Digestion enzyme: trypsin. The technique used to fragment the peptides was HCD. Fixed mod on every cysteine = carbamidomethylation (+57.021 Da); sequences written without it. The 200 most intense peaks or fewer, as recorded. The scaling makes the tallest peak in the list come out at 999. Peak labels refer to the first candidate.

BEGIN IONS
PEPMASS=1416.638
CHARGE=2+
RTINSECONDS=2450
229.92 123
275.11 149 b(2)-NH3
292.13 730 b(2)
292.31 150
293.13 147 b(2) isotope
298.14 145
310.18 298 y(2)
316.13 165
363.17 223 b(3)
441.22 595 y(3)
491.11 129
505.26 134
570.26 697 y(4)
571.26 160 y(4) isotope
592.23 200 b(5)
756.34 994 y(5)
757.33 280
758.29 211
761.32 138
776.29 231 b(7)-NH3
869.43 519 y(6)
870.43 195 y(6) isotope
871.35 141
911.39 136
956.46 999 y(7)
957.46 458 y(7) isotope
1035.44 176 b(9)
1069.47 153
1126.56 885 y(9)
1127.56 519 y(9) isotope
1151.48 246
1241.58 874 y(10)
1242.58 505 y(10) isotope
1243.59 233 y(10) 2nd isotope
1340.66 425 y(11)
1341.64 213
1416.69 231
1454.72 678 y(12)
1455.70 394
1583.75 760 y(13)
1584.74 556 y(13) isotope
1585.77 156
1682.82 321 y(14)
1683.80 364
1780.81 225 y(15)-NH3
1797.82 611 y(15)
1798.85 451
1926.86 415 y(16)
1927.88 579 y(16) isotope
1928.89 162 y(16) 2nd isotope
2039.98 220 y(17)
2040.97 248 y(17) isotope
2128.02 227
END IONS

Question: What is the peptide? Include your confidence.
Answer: YQANDNSLEDVENVDGLSLWEMYK, probability 99%

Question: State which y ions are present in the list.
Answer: y2, y3, y4, y5, y6, y7, y9, y10, y11, y12, y13, y14, y15, y16 and y17.